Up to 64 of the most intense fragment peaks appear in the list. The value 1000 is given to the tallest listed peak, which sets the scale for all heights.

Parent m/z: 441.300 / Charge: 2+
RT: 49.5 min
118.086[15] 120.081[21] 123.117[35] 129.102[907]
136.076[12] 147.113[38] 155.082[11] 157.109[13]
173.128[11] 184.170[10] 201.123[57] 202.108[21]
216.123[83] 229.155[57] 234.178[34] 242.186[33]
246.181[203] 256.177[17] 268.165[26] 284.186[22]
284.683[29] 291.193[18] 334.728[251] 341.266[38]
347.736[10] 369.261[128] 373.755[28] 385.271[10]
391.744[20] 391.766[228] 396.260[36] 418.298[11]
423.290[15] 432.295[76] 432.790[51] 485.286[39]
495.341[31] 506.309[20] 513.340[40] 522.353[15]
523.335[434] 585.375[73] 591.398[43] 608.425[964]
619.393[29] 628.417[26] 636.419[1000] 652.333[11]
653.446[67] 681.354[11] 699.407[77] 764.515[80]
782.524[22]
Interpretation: RVLPGLKV
Match confidence: 99%
Mods: none
Chemical formula: C41H76N12O9
Theoretical neutral mass: 880.5858 Da
Backbone bonds with an ion: 5 of 7
Neutral mass: 880.585 Da
Order not shown by the fragments: R1-V2, P4-G5
Ion assignments: {"118.086": "y1", "246.181": "y2", "513.340": "y5", "256.177": "b2", "369.261": "b3", "523.335": "b5", "636.419": "b6", "764.515": "b7", "229.155": "y2-NH3", "506.309": "b5-NH3", "619.393": "b6-NH3", "373.755": "b7-H2O++", "341.266": "a3", "495.341": "a5", "608.425": "a6", "432.295": "prec-H2O++", "432.790": "prec-NH3++", "268.165": "int. LPG", "396.260": "int. PGLK"}

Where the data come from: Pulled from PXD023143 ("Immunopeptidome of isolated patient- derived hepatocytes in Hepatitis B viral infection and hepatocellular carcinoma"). Sampled organism(s): Homo sapiens. Sample details: extract: HLA-I bound peptides (immunoprecipitation). Digestion enzyme: none used. Peptides were fragmented with HCD and the spectra were recorded on Orbitrap Fusion Lumos.